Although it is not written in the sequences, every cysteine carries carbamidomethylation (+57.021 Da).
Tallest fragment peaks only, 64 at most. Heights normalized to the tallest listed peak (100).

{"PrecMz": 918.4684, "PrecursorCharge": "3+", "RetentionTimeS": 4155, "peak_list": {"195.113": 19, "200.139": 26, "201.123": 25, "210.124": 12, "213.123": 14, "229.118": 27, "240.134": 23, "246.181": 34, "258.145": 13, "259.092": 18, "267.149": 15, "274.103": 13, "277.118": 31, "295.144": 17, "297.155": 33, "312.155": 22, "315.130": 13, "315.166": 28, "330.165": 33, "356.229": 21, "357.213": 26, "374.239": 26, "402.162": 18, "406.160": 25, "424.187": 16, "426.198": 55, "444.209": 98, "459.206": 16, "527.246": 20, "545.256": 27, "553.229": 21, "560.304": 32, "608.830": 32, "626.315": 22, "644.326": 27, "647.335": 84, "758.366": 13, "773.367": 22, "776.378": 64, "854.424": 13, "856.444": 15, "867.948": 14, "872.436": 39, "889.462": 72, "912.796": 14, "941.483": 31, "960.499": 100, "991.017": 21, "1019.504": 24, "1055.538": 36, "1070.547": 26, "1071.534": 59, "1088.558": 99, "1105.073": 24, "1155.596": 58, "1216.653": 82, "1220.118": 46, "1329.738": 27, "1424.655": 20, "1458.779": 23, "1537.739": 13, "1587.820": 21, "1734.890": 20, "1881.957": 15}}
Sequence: DAKETVEVFFEEIKQALESGEQVK
Certainty: 99%
Theoretical neutral mass: 2752.3807 Da | Precursor error: +1.0 ppm | Share of listed intensity explained: 98% | Backbone bonds with an ion: 20 of 23 | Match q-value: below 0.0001 | Protein: Integration host factor subunit alpha (ihfA, B6EN06) | Position in protein: 22-45 | Taxon: Aliivibrio salmonicida | Measured neutral mass: 2752.383 Da | Order taken from the database: D1-A2, G20-E21, V23-K24
Peak labels:
200.14 → internal AK
201.12 → internal TV
229.12 → internal VE
240.13 → internal KE-H2O
246.18 → y2
258.15 → internal KE
259.09 → internal EE
267.15 → internal FF-CO
274.10 → internal ESG
277.12 → internal FE
295.14 → internal FF
297.16 → b3-H2O
312.16 → internal ETV-H2O
315.13 → internal GEQ
315.17 → b3
330.17 → internal ETV
356.23 → y3-H2O
357.21 → y3-NH3
374.24 → y3
402.16 → internal SGEQ
406.16 → internal FEE
424.19 → internal FFE
426.20 → b4-H2O
444.21 → b4
459.21 → internal ETVE
527.25 → b5-H2O
545.26 → b5
553.23 → internal FFEE
560.30 → y5
608.83 → y11++
626.32 → b6-H2O
644.33 → b6
647.34 → y6
758.37 → y7-H2O
773.37 → b7
776.38 → y7
854.42 → b8-H2O
856.44 → y22+++
867.95 → y15++
872.44 → b8
889.46 → y8
912.80 → precursor-NH3+++
941.48 → y16++
960.50 → y9
991.02 → y17++
1019.50 → b9
1055.54 → y18++
1070.55 → y10-H2O
1071.53 → y10-NH3
1088.56 → y10
1105.07 → y19++
1155.60 → y20++
1216.65 → y11
1220.12 → y21++
1329.74 → y12
1424.66 → b12
1458.78 → y13
1537.74 → b13
1587.82 → y14
1734.89 → y15
1881.96 → y16

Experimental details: Sample: Aliivibrio salmonicida LFI1238. Conditions of this sample: strain: LFI1238; medium: minimal medium with 1% beta-chitin as sole carbon source; time: mid-exponential phase. Digestion protease: trypsin. Mass spectrometer: Q Exactive. Fragmentation method: HCD.